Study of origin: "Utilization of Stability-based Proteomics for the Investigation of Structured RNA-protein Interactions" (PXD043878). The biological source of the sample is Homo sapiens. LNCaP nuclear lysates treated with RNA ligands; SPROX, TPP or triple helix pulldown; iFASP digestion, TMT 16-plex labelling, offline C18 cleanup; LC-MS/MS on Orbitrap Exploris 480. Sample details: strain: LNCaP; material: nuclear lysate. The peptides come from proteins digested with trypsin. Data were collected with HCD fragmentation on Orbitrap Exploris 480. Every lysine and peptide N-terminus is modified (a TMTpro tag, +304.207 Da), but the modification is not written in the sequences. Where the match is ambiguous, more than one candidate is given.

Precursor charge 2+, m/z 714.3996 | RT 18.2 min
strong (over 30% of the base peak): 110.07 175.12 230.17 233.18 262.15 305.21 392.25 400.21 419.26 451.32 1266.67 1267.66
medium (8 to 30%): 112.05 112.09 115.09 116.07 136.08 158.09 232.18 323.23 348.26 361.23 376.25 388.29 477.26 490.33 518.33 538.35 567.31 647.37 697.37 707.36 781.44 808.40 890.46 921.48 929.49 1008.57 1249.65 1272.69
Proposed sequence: NVEENSK
Probability: 95%
Mods: only the fixed ones
Error: -4.7 ppm
Matched intensity: 22%
Protein's organism: Homo sapiens
Precursor neutral mass: 1426.785 Da
Labelled peaks: {"whole tag": 305.21, "b1+": 419.26, "y1+": 451.32, "a2+": 490.33, "b2+": 518.33, "y2+": 538.35, "b3+": 647.37, "y4+": 781.44, "b5+": 890.46}